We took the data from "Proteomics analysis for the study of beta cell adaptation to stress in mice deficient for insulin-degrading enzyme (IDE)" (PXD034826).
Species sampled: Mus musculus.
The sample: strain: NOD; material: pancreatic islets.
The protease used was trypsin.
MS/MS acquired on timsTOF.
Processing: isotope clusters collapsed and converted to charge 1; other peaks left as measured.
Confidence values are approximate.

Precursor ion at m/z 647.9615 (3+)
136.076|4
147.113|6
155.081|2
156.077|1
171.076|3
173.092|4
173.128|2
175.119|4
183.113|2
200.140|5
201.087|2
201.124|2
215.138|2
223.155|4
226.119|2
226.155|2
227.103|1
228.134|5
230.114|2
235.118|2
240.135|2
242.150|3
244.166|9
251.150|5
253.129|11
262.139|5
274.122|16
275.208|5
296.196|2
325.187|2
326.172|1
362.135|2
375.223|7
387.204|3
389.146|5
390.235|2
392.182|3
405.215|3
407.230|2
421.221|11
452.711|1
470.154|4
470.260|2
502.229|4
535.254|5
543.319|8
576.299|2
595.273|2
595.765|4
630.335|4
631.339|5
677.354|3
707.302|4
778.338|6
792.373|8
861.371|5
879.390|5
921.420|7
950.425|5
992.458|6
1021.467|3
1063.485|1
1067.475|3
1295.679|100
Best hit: YREEEATAAEDTADDKK, firm, 99%
Modifications: none
Formula: C79H124N22O35
Calculated monoisotopic mass: 1940.8599 Da
Mass error: +1.4 ppm
Explained intensity: 25%
Bonds covered: 11 of 16
Stretches of unproven order: Y1-E5, A13-D14
Peaks accounted for:
136.076 imm. Y
147.113 y1
275.208 y2
390.235 y3
421.221 a3
502.229 b9-H2O^2+
576.299 y5
677.354 y6
707.302 b5
778.338 b6
792.373 y7
861.371 b7-H2O
879.390 b7
921.420 y8
950.425 b8
992.458 y9
1021.467 b9
1063.485 y10